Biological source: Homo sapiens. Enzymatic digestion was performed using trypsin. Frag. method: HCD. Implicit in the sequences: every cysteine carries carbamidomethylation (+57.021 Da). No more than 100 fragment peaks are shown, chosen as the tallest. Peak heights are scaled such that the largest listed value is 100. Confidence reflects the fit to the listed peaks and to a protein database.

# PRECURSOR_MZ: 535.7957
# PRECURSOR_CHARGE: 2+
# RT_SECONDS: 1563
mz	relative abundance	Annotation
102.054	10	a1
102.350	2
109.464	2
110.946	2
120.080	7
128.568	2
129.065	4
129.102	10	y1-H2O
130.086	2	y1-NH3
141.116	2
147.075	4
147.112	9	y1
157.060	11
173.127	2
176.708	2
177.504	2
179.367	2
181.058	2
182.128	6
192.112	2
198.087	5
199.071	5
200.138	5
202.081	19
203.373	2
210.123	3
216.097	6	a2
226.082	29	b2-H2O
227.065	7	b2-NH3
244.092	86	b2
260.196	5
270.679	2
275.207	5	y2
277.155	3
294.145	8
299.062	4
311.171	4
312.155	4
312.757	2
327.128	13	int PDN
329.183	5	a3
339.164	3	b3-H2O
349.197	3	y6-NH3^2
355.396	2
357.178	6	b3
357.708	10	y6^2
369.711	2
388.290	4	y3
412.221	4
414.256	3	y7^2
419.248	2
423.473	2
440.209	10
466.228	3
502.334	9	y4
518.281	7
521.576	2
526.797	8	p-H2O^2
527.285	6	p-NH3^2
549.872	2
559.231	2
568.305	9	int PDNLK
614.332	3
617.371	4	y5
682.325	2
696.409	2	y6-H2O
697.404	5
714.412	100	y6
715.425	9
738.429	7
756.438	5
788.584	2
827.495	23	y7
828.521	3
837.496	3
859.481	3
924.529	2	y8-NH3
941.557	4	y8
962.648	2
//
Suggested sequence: [Acetyl]-SNLPDNLKK (99%)
Mods: acetylation on the N-terminus | Share of listed intensity explained: 65% | Protein match: Cytoplasmic dynein 1 heavy chain 1 (DYNC1H1, Q14204) | Protein positions: 2026-2034 | Order not fixed by the main ion series: none